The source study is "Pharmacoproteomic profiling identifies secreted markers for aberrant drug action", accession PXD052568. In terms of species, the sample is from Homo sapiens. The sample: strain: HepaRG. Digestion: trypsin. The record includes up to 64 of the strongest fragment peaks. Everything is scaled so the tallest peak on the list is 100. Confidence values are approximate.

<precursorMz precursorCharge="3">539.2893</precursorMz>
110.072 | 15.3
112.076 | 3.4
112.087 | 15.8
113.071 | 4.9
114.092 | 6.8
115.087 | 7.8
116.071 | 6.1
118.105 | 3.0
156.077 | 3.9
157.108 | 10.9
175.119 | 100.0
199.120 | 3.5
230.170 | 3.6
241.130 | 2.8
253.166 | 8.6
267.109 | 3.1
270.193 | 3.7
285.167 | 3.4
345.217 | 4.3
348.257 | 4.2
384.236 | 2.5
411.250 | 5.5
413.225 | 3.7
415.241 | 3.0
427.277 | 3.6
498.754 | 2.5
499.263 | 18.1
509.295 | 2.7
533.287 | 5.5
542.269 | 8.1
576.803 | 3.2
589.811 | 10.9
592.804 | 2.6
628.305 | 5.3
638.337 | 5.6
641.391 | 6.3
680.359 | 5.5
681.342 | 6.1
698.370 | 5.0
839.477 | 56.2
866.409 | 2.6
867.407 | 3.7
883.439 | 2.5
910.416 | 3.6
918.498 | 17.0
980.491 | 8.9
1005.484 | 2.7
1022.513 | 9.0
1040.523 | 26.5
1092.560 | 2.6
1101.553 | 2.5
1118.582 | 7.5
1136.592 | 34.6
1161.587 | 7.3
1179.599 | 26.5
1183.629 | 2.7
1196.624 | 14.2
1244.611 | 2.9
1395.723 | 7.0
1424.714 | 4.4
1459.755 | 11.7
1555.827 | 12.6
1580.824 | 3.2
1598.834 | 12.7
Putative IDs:
* (+304.21)-DLRNDEHTRR, probability 0.99
PTMs: a TMTpro tag on the N-terminus; Theoretical neutral mass: 1614.8511 Da; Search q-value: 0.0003; Measured neutral mass: 1614.846 Da; Order taken from the database: N4-D5, T8-R9
Labelled peaks:
110.072 | 15.3 imm(H)
112.076 | 3.4 unknown
112.087 | 15.8 imm(R-NH3)
113.071 | 4.9 unknown
114.092 | 6.8 unknown
115.087 | 7.8 unknown
116.071 | 6.1 unknown
118.105 | 3.0 unknown
156.077 | 3.9 unknown
157.108 | 10.9 y1-H2O+
175.119 | 100.0 y1+
199.120 | 3.5 unknown
230.170 | 3.6 unknown
241.130 | 2.8 unknown
253.166 | 8.6 unknown
267.109 | 3.1 unknown
270.193 | 3.7 unknown
285.167 | 3.4 y4++
345.217 | 4.3 b3++
348.257 | 4.2 unknown
384.236 | 2.5 internal LRN
411.250 | 5.5 unknown
413.225 | 3.7 unknown
415.241 | 3.0 y3-NH3+
427.277 | 3.6 unknown
498.754 | 2.5 unknown
499.263 | 18.1 internal LRND
509.295 | 2.7 unknown
533.287 | 5.5 parent-H2O+++
542.269 | 8.1 y8++
576.803 | 3.2 unknown
589.811 | 10.9 y9-H2O++
592.804 | 2.6 b7++
628.305 | 5.3 unknown
638.337 | 5.6 unknown
641.391 | 6.3 unknown
680.359 | 5.5 y5-H2O+
681.342 | 6.1 y5-NH3+
698.370 | 5.0 y5+
839.477 | 56.2 unknown
866.409 | 2.6 unknown
867.407 | 3.7 unknown
883.439 | 2.5 unknown
910.416 | 3.6 y7-NH3+
918.498 | 17.0 b5+
980.491 | 8.9 unknown
1005.484 | 2.7 unknown
1022.513 | 9.0 unknown
1040.523 | 26.5 unknown
1092.560 | 2.6 unknown
1101.553 | 2.5 unknown
1118.582 | 7.5 unknown
1136.592 | 34.6 unknown
1161.587 | 7.3 unknown
1179.599 | 26.5 y9-NH3+
1183.629 | 2.7 unknown
1196.624 | 14.2 y9+
1244.611 | 2.9 unknown
1395.723 | 7.0 unknown
1424.714 | 4.4 b9-NH3+
1459.755 | 11.7 unknown
1555.827 | 12.6 unknown
1580.824 | 3.2 unknown
1598.834 | 12.7 unknown